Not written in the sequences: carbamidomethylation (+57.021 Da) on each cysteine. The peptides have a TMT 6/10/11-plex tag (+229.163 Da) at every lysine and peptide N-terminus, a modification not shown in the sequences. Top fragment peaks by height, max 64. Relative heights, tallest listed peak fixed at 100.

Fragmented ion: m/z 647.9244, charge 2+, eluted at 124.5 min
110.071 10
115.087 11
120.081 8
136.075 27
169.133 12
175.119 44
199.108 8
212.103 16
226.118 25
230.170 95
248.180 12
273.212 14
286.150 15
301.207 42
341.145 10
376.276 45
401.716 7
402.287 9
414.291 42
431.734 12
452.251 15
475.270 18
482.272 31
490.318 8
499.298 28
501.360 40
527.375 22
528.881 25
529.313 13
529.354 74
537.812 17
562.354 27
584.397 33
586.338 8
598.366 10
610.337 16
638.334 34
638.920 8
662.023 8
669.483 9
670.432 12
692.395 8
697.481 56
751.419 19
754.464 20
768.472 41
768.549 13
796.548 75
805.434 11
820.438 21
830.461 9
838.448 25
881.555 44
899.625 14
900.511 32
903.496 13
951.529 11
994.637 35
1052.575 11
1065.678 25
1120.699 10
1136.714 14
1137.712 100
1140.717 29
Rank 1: ALLGLVPVQR
Confidence: 0.99
Formula: C57[13C]4H108N15[15N]O14; Calculated mass: 1293.8335 Da; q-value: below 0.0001; Source protein: Anion exchange protein (SLC4A1, A0ABI7ZBZ1); Position in protein: 375-384; Neutral mass: 1293.834 Da; Residues the ladder does not order: P7-Q9
Fragment assignments:
- y(1)+, 175.119
- intact tag, 230.170
- a(1)+, 273.212
- y(2)-NH3+, 286.150
- b(1)+, 301.207
- b(2)+, 414.291
- y(4)-NH3+, 482.272
- y(4)+, 499.298
- b(3)+, 527.375
- b(4)+, 584.397
- y(5)+, 598.366
- prec-H2O++, 638.920
- a(5)+, 669.483
- b(5)+, 697.481
- y(7)+, 768.472
- a(6)+, 768.549
- b(6)+, 796.548
- y(8)+, 881.555
- y(9)+, 994.637

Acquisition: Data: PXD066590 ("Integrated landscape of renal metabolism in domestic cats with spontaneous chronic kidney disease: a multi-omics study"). The material is from Felis catus. Sample details: material: kidney medulla. Proteolytic enzyme: trypsin. Instrument: Orbitrap Fusion Lumos.